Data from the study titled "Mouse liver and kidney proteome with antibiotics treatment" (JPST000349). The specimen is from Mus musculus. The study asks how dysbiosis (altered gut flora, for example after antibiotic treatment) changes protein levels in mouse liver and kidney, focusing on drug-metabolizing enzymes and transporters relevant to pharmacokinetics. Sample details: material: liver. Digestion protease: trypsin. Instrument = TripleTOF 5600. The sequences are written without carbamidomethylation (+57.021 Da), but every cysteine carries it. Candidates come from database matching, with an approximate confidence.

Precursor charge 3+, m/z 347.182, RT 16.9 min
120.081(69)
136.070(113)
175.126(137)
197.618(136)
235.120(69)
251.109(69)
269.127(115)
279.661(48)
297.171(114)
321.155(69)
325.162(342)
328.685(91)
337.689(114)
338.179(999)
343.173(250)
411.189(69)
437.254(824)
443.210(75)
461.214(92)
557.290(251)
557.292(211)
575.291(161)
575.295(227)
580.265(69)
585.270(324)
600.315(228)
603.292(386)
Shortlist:
* ERGPYVYR	very strong
Modified residues: none | Matched intensity: 67% | Cleavages seen: 4 of 7 | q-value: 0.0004 | Species: Mus musculus | Observed mass: 1038.524 Da
Peaks accounted for: 338.179 = y(2), 437.254 = y(3), 600.315 = y(4), 343.173 = b(3), 603.292 = b(5), 321.155 = y(2)-NH3, 269.127 = b(2)-NH3, 325.162 = b(3)-H2O, 585.270 = b(5)-H2O, 575.295 = a(5)